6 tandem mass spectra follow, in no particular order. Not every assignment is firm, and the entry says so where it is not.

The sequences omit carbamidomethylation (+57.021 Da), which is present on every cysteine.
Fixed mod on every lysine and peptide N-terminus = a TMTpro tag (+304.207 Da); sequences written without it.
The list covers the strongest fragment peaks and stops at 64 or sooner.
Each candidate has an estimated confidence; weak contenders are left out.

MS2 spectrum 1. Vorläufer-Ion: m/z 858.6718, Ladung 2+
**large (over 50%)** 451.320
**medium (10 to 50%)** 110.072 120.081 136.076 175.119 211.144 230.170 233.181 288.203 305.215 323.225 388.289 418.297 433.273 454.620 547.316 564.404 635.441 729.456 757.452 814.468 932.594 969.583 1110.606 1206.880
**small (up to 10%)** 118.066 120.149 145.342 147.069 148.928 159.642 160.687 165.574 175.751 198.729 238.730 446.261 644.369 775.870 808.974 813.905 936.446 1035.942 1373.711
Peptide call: none found
Observed mass: 1715.329 Da

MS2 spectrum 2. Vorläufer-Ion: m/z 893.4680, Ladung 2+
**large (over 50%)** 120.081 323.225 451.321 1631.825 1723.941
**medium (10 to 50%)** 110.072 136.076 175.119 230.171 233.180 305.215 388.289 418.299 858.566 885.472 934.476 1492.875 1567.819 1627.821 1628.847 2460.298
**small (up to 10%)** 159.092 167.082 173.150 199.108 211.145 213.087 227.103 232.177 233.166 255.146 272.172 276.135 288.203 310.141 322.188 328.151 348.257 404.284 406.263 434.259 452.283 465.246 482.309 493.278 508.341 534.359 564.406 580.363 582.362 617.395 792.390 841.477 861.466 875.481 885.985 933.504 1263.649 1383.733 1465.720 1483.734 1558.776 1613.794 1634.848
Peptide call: no peptide assigned
Observed mass: 1784.921 Da

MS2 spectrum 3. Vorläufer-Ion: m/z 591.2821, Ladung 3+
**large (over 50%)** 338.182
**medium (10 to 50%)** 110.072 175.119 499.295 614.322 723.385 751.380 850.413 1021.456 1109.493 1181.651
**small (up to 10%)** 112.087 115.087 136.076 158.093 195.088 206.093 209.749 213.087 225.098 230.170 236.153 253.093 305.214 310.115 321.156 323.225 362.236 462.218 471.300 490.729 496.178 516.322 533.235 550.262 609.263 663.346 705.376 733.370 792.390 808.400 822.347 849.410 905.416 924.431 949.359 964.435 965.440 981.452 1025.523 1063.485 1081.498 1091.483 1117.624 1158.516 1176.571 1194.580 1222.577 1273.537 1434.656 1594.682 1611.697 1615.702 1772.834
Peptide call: none found
Observed mass: 1770.824 Da

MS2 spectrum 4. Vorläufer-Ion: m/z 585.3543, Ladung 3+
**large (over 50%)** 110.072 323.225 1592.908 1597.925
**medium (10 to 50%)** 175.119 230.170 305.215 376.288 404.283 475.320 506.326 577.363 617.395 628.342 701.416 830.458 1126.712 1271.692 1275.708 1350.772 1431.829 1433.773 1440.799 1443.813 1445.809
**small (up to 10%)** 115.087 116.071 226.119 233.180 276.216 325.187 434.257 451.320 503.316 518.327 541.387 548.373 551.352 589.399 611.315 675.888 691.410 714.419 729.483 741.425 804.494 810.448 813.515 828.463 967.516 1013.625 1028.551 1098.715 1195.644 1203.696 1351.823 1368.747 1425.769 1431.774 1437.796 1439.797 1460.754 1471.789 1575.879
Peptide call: unidentified
Observed mass: 1753.041 Da

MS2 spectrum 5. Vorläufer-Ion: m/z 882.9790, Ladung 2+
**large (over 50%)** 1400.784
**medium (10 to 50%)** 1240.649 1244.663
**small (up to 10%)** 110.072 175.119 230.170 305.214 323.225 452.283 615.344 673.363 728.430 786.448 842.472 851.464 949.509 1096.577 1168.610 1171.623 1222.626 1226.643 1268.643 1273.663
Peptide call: no peptide assigned
Observed mass: 1763.943 Da

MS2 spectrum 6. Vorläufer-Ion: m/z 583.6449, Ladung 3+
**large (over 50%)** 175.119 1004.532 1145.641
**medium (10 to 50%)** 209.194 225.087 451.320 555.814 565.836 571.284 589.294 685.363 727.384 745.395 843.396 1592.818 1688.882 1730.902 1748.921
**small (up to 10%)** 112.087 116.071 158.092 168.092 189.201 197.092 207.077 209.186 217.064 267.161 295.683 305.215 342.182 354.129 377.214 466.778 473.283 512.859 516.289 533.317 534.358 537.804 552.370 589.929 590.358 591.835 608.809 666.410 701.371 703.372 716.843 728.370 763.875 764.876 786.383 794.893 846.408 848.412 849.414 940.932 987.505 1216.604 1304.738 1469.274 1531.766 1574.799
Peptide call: ERPTTDPDTTRR (55%)
Observed mass: 1747.913 Da
Fragment annotation: {"y1": 175.119, "y4": 533.317, "y4^2": 267.161, "y6": 745.395, "b2": 590.358, "b2^2": 295.683, "b6": 1004.532, "b8": 1216.604, "b8^2": 608.809, "b11": 1574.799, "y1-NH3": 158.092, "y4-NH3": 516.289, "y6-H2O": 727.384, "y6-NH3": 728.370, "y7-NH3": 843.396, "y10-H2O^2": 571.284, "b6-NH3": 987.505, "p": 1748.921, "imm(R-NH3)": 112.087, "cleaved tag": 305.215}

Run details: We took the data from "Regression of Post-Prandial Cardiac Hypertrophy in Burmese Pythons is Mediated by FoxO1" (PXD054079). The sample derives from Python bivittatus. Digestion: trypsin. Acquisition instrument: Q Exactive HF-X. These are deconvoluted peaks, so an ion of higher charge, the precursor included, can appear at its 1+ m/z.